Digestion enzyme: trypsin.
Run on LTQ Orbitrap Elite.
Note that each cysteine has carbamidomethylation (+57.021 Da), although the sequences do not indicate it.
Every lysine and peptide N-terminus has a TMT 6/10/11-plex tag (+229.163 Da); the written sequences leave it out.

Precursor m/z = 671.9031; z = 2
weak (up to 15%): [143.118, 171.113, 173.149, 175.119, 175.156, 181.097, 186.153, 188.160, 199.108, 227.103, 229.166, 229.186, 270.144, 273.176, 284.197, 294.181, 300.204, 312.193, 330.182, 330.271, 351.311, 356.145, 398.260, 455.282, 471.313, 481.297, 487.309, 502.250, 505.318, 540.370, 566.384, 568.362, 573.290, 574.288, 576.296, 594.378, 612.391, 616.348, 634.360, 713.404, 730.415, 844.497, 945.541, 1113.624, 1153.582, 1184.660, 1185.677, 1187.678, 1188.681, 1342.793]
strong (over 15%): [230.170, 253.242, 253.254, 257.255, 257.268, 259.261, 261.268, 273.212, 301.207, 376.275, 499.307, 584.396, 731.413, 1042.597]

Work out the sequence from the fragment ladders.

A precursor at m/z 671.9031 with charge 2+ means a neutral mass of 1341.792 Da.

y series, read from the C-terminus, beginning at water plus a proton (19.018):
y1 376.275: +357.257 = K(+229.16)
y2 505.318: +129.043 = E
y3 634.360: +129.042 = E
y4 731.413: +97.053 = P
y5 844.497: +113.084 = L/I
y6 945.541: +101.044 = T
y7 1042.597: +97.056 = P
Mass difference, last y ion to MH+: 300.20 = A with the terminal +229.16

The b series is read from the N-terminus and starts from a proton (1.007):
b1 301.207: +300.200 = A with the terminal +229.16
b2 398.260: +97.053 = P
b3 499.307: +101.047 = T
b4 612.391: +113.084 = L/I

The peptide comes out as APTIPEEK, calculated mass 1341.791 Da. The ladders do not distinguish L from I.

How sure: confident, 99%
Assignments:
230.170,whole tag
273.212,a1+
294.181,int(PTI-H2O)
301.207,b1+
312.193,int(PTI)
356.145,int(PEE)
376.275,y1+
398.260,b2+
471.313,a3+
481.297,b3-H2O+
487.309,y2-H2O+
499.307,b3+
505.318,y2+
584.396,a4+
594.378,b4-H2O+
612.391,b4+
616.348,y3-H2O+
634.360,y3+
713.404,y4-H2O+
731.413,y4+
844.497,y5+
945.541,y6+
1042.597,y7+
1342.793,p+